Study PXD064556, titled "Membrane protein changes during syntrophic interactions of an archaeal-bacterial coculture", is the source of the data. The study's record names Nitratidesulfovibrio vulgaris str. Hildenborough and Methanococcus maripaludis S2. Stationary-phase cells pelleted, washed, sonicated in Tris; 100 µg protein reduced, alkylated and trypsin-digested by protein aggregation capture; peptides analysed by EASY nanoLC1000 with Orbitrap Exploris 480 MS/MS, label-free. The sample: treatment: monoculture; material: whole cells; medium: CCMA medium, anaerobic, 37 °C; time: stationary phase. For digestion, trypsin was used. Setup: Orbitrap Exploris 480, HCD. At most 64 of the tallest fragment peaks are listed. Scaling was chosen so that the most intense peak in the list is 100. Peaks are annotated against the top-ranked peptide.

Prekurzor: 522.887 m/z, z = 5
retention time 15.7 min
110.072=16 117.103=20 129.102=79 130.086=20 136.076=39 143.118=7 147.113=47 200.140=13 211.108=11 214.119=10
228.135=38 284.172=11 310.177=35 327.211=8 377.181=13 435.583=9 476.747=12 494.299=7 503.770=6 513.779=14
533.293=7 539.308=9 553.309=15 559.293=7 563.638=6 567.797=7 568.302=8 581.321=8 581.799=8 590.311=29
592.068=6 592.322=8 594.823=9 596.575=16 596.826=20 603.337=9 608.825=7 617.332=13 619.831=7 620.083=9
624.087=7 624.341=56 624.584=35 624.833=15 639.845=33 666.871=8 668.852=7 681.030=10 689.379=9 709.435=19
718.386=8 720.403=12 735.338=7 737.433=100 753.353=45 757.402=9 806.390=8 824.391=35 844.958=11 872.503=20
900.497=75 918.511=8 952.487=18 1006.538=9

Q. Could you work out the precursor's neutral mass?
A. Computed: 2609.399 Da. Method: (m/z − 1.00728) × 5.

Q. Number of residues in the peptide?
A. Its length is 23 residues.

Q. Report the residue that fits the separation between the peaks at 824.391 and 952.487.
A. Gap 128.096: lysine (K), residue mass 128.095.

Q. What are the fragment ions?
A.
- 110.072: imm H
- 129.102: y1-H2O
- 130.086: y1-NH3
- 147.113: y1
- 200.140: a2
- 211.108: b2-NH3
- 214.119: VN internal
- 228.135: b2
- 284.172: y2
- 377.181: y6++
- 476.747: y8++
- 533.293: y9++
- 563.638: y15+++
- 567.797: b10++
- 568.302: b10++ isotope
- 581.799: y10-NH3++
- 590.311: y10++
- 608.825: b11-NH3++
- 617.332: b11++
- 624.341: PDVVVN internal
- 639.845: y11++
- 666.871: b12++
- 681.030: y18+++
- 689.379: y12++
- 735.338: y6-H2O
- 753.353: y6
- 757.402: y20+++
- 824.391: y7
- 844.958: y15++
- 952.487: y8

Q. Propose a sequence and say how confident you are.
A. VQLTQHSKPDVVVNIKAPNEEHK
ID confidence: 0.99

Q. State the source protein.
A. Desulfoferrodoxin, ferrous iron-binding site (rbo, Q6LY36, Methanococcus maripaludis), residues 69 to 91.